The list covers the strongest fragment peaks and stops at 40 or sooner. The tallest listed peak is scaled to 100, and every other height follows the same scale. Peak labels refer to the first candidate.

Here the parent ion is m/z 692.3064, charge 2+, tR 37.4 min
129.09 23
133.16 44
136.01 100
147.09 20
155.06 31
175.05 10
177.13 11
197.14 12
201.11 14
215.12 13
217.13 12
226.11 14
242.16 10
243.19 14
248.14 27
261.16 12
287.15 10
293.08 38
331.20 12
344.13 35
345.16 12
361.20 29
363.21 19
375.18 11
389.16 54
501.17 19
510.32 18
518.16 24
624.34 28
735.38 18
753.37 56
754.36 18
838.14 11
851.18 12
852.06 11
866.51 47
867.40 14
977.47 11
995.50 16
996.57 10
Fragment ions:
147.09  y1
248.14  y2
363.21  y3
510.32  y4
624.34  y5
753.37  y6
866.51  y7
995.50  y8
226.11  b2
389.16  b3
518.16  b4
129.09  y1-H2O
735.38  y6-H2O
977.47  y8-H2O
501.17  b4-NH3
361.20  a3
136.01  imm Y
754.36  y6 M+1
867.40  y7 M+1
996.57  y8 M+1
Best candidate: [Gln->pyro-Glu]-QNYEIENFDTK (confidence 99%)
Monoisotopic mass: 1382.5990 Da
Precursor error: -0.6 ppm
Observed mass: 1382.598 Da
Order not fixed by the main ion series: Q1-N2

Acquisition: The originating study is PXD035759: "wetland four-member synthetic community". Recorded for this sample: organism: Ruminiclostridium cellulolyticum + Desulfovibrio vulgaris + Methanospirillum hungatei + Methanosaeta concilii; strain: H10 + Hildenborough + JF-1 + GP6; material: cells (quad-culture cell pellet); medium: modified VM medium with 10 g/L cellulose. The proteins had been digested by trypsin. Instrument: LTQ Orbitrap Elite; fragmentation: HCD. MS2 resolution: low (0.5 m/z tolerance).